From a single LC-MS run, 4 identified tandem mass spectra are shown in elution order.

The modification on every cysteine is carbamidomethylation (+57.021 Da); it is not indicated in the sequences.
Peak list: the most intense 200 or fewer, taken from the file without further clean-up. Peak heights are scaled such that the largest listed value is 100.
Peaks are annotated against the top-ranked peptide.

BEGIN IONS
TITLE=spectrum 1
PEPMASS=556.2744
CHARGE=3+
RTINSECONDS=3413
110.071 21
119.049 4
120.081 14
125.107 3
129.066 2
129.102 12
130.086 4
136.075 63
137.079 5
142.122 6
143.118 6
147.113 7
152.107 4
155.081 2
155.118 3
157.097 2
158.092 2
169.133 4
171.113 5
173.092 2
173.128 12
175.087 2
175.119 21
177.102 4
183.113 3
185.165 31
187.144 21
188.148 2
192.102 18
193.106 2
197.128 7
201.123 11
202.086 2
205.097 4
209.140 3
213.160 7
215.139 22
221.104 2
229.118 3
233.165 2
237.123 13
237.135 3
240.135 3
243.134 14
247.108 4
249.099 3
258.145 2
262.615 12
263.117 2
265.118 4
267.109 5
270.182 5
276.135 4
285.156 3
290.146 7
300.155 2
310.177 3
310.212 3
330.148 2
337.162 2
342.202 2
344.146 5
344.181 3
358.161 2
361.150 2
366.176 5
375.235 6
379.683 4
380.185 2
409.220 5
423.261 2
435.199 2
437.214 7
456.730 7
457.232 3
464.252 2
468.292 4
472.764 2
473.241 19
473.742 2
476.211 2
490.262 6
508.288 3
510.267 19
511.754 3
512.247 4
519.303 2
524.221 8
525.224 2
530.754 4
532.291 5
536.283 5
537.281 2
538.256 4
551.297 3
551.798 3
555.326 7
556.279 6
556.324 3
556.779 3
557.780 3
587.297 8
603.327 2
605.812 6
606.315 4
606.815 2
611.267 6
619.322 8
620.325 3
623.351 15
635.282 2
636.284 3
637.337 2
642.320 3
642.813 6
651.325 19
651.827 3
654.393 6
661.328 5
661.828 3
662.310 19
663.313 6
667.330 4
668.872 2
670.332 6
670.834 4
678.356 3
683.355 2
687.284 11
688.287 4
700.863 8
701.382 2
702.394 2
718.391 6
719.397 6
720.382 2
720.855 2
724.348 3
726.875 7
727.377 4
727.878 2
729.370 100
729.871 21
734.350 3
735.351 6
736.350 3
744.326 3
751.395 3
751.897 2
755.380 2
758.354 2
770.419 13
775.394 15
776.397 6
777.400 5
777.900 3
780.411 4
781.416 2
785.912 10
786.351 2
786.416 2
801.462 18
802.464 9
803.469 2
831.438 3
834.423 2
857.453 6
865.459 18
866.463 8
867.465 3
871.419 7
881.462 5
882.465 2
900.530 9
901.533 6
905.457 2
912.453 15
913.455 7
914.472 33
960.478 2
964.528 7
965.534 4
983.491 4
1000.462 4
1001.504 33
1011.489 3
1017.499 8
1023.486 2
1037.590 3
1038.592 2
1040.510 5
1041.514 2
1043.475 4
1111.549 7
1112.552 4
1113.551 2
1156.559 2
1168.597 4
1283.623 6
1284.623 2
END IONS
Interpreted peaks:
110.071,Imm-H
129.102,y1-H2O
130.086,y1-NH3
136.075,Imm-Y
137.079,Imm-Y M+1
147.113,y1
262.615,b4++
263.117,b4++ M+1
310.177,y2
344.146,b5++
423.261,y3
435.199,b7-H2O++
524.221,b4
525.224,b4 M+1
667.330,y5
687.284,b5
688.287,b5 M+1
758.354,a6
780.411,y6
781.416,y6 M+1
786.351,b6
881.462,y7
882.465,y7 M+1
Candidate: HRDDYVTLEDLYK
ID confidence: high, 90%
Modified residues: none
Formula: C74H111N19O25
Monoisotopic mass: 1665.7999 Da
Precursor mass error: +0.9 ppm
Organism: Dehalobacter restrictus
Probably mixed in: YTAVEHVFVSPM(ox)LR/3 at m/z 555.62, with y1 175.119, b2 265.118, y4 532.291, y5 619.322, y6 718.391, y7 865.459, y8 964.528

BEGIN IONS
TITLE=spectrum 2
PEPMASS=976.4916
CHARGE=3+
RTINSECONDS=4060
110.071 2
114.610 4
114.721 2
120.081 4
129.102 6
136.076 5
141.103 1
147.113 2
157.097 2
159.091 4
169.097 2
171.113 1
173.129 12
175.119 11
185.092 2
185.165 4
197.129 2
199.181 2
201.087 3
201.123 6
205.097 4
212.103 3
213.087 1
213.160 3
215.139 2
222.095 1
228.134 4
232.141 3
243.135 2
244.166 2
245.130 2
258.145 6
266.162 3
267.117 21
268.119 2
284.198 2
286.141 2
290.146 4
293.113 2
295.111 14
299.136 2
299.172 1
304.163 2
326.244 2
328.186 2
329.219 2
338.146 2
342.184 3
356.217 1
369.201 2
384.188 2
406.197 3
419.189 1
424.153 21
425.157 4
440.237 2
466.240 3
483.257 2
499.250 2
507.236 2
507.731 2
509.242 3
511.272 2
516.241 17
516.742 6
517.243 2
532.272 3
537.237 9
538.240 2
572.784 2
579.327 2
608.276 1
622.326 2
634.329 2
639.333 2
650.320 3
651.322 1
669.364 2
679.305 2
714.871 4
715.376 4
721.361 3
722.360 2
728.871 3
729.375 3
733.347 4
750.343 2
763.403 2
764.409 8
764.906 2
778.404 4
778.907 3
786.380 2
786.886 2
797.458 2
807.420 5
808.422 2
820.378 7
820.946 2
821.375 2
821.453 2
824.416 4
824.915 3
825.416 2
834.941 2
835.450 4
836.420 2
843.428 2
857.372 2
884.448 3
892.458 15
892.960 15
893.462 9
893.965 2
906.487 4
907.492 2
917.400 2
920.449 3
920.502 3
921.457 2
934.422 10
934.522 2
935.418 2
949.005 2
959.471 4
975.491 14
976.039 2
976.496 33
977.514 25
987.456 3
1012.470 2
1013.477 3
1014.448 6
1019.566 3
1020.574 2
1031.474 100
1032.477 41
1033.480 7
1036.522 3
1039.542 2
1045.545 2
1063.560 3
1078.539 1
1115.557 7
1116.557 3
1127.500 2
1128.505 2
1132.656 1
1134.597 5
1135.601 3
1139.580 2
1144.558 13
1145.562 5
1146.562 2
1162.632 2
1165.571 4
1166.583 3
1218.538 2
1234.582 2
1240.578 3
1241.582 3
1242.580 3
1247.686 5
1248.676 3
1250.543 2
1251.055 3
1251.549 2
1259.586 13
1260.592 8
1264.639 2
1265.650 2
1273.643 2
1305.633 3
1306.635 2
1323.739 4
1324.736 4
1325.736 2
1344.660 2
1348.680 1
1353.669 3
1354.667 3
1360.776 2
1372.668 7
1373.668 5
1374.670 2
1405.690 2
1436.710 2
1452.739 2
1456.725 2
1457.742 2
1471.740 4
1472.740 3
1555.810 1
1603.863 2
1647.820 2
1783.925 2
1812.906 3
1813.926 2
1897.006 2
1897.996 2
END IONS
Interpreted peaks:
110.071,Imm-H
136.076,Imm-Y
175.119,y1
185.165,internal-IV-CO
201.087,internal-AE
212.103,internal-PN
213.160,internal-IV
215.139,internal-EL-CO
228.134,internal-NL
243.135,internal-EL
245.130,internal-MI
266.162,internal-HK
267.117,a2
268.119,a2 M+1
290.146,y2
293.113,internal-YE
295.111,b2
299.136,internal-PNS
326.244,internal-IVL
328.186,internal-VLD
338.146,internal-AEH
342.184,internal-PMI
356.217,internal-ELL
406.197,internal-YEL
419.189,y3
424.153,b3
425.157,b3 M+1
466.240,internal-AEHK
507.236,y9-H2O++
507.731,y9-NH3++
509.242,a4
516.241,y9++
516.742,y9++ M+1
517.243,y9++ M+2
532.272,y4
537.237,b4
538.240,b4 M+1
572.784,y10++
622.326,a5
650.320,b5
651.322,b5 M+1
669.364,internal-PMIVLD
721.361,b6
722.360,b6 M+1
728.871,b12++
729.375,b12++ M+1
733.347,y6
778.404,b13++
778.907,b13++ M+1
820.378,y7
821.375,y7 M+1
834.941,b14++
835.450,b14++ M+1
892.458,b15++
892.960,b15++ M+1
893.462,b15++ M+2
893.965,b15++ M+3
917.400,y8-NH3
934.422,y8
935.418,y8 M+1
949.005,b16++
959.471,a8
976.496,p+++
987.456,b8
1014.448,y9-NH3
1031.474,y9
1032.477,y9 M+1
1033.480,y9 M+2
1039.542,y18++
1045.545,b18-H2O++
1115.557,b9
1116.557,b9 M+1
1139.580,y20++
1144.558,y10
1145.562,y10 M+1
1146.562,y10 M+2
1241.582,y11-H2O
1242.580,y11-H2O M+1
1259.586,y11
1260.592,y11 M+1
1372.668,y12
1373.668,y12 M+1
1374.670,y12 M+2
1456.725,b12
1471.740,y13
1472.740,y13 M+1
1555.810,b13
1783.925,b15
1812.906,y16
1897.006,b16
1897.996,b16 M+1
Candidate: MYELLAEHKPMIVLDIPNSSNLEDR
ID confidence: very high, 99%
Modified residues: none
Formula: C128H207N33O41S2
Monoisotopic mass: 2926.4569 Da
Precursor mass error: -1.3 ppm
Organism: Dehalobacter restrictus

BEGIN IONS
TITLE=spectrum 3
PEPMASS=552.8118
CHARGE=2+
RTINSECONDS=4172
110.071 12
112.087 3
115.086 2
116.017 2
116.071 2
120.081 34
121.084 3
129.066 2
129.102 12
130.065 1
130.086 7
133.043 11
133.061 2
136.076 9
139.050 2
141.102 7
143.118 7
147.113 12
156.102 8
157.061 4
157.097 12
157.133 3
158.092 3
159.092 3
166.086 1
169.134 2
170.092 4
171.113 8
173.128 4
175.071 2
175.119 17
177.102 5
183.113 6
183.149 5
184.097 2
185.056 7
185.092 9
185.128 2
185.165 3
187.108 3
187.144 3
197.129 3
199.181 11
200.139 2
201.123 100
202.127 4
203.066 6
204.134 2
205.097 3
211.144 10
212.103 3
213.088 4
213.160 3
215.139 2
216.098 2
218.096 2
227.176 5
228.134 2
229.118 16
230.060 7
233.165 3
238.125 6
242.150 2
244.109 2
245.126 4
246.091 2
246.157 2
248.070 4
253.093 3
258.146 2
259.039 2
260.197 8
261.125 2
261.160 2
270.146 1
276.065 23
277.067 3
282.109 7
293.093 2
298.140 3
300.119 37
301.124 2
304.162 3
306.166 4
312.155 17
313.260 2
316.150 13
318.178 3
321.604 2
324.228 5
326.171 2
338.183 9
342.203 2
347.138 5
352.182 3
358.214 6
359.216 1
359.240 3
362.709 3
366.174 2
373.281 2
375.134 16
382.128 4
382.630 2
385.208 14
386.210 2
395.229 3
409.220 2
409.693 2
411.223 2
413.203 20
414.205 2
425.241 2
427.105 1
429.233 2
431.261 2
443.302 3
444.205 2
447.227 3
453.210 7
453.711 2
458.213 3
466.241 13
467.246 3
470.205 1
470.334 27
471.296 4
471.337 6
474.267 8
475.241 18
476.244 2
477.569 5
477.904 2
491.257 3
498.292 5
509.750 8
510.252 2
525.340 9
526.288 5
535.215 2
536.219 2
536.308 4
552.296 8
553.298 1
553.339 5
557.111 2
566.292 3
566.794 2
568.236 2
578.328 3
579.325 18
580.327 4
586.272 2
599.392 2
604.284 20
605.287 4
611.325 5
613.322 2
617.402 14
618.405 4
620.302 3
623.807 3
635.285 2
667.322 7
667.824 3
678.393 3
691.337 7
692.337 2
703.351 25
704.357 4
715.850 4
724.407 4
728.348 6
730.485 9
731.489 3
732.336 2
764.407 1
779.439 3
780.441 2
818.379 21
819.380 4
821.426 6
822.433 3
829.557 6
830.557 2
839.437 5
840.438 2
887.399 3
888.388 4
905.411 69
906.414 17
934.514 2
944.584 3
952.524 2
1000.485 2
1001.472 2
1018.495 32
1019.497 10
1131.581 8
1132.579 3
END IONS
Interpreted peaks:
120.081,Imm-F
121.084,Imm-F M+1
129.102,y1-H2O
130.086,y1-NH3
133.043,a1
147.113,y1
248.070,a2
260.197,y2
276.065,b2
277.067,b2 M+1
347.138,a3
373.281,y3
375.134,b3
470.205,b4-H2O
470.334,y4
471.337,y4 M+1
617.402,y5
618.405,y5 M+1
635.285,b5
730.485,y6
731.489,y6 M+1
732.336,b6
829.557,y7
830.557,y7 M+1
944.584,y8
Candidate: CDVIFPLIK
ID confidence: very high, 99%
Modified residues: only the fixed ones
Formula: C52H85N11O13S
Monoisotopic mass: 1103.6049 Da
Precursor mass error: +3.7 ppm
Organism: Dehalobacter restrictus
Probably mixed in: DIPSDLLSDVEHYR/3 at m/z 553.61, with y1 175.119, b2 229.118, b3 326.171, y2 338.183, b4 413.203, y3 475.241, y4 604.284, y5 703.351, y6 818.379, y7 905.411, y8 1018.495, y9 1131.581

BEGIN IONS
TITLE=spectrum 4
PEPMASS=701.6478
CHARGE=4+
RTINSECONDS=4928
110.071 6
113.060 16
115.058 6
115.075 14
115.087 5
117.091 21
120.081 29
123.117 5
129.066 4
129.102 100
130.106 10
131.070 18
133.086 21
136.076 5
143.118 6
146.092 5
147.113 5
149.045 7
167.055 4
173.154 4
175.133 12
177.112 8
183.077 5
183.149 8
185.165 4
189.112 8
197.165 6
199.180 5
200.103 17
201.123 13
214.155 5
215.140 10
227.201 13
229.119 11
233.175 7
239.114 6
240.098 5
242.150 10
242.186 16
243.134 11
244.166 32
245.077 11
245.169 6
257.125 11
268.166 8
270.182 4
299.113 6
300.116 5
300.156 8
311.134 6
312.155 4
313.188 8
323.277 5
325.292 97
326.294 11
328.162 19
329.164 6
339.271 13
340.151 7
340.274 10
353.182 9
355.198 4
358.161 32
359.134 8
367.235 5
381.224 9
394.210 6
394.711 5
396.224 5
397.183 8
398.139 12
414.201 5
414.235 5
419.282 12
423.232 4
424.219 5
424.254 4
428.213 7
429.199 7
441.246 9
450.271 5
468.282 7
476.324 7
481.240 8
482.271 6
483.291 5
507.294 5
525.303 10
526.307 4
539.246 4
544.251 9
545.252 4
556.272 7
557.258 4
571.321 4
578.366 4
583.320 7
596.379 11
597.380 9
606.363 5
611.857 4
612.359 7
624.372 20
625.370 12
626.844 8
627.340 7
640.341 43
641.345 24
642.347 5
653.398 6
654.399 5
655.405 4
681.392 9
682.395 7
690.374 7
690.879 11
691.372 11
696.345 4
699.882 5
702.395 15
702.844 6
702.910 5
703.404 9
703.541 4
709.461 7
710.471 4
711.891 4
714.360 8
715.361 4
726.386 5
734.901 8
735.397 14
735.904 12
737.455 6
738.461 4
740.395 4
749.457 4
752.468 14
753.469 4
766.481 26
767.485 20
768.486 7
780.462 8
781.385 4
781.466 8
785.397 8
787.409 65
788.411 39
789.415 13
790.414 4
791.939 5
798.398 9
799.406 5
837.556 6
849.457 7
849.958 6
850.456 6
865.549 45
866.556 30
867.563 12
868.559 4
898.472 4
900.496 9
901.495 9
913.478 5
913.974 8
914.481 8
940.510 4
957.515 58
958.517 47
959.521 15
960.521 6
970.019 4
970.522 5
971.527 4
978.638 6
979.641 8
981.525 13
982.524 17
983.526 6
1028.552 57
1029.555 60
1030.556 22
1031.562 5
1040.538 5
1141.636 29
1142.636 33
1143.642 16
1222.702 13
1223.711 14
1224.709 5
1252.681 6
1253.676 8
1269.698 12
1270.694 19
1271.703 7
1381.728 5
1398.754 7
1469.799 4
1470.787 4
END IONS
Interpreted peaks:
110.071,Imm-H
120.081,Imm-F
129.102,y1-H2O
130.106,y1-H2O M+1
147.113,y1
242.150,internal-LAG
242.186,b2
244.166,y2
245.169,y2 M+1
268.166,internal-PLG
270.182,internal-LGV
300.156,internal-DIA
313.188,internal-IAQ
328.162,internal-AQQ
329.164,internal-AQQ M+1
340.151,internal-LED-H2O
355.198,internal-PLGS
358.161,internal-LED
381.224,y3
394.210,y7++
394.711,y7++ M+1
397.183,internal-GTTH
428.213,internal-DIAQ
429.199,internal-EDIA
441.246,internal-IAQQ
468.282,internal-PLGSL
482.271,y4
525.303,internal-PLGSLG
526.307,internal-PLGSLG M+1
571.321,y11++
578.366,b6-H2O
583.320,y5
596.379,b6
597.380,b6 M+1
611.857,b12++
626.844,y12-NH3++
627.340,y12-NH3++ M+1
640.341,y6
641.345,y6 M+1
642.347,y6 M+2
690.374,y13-H2O++
690.879,y13-H2O++ M+1
709.461,b7
710.471,b7 M+1
726.386,y14-NH3++
734.901,y14++
749.457,b8-NH3
766.481,b8
767.485,b8 M+1
768.486,b8 M+2
787.409,y7
788.411,y7 M+1
789.415,y7 M+2
790.414,y7 M+3
837.556,a9
865.549,b9
866.556,b9 M+1
867.563,b9 M+2
868.559,b9 M+3
900.496,y8
901.495,y8 M+1
913.478,y17++
913.974,y17++ M+1
914.481,y17++ M+2
957.515,y9
958.517,y9 M+1
959.521,y9 M+2
960.521,y9 M+3
970.019,y18++
970.522,y18++ M+1
978.638,b10
979.641,b10 M+1
1028.552,y10
1029.555,y10 M+1
1030.556,y10 M+2
1031.562,y10 M+3
1141.636,y11
1142.636,y11 M+1
1143.642,y11 M+2
1222.702,b12
1223.711,b12 M+1
1224.709,b12 M+2
1269.698,y12
1270.694,y12 M+1
1271.703,y12 M+2
Candidate: IKPLGSLGVLEDIAQQLAGIFGTTHPK
ID confidence: very high, 99%
Modified residues: none
Formula: C128H211N33O37
Monoisotopic mass: 2802.5644 Da
Precursor mass error: -0.8 ppm
Organism: Dehalobacter restrictus

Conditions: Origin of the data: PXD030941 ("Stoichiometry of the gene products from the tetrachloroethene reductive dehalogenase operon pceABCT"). Organism(s): Dehalobacter restrictus. For digestion, trypsin was used. Instrument and fragmentation method: Orbitrap Exploris 480, HCD.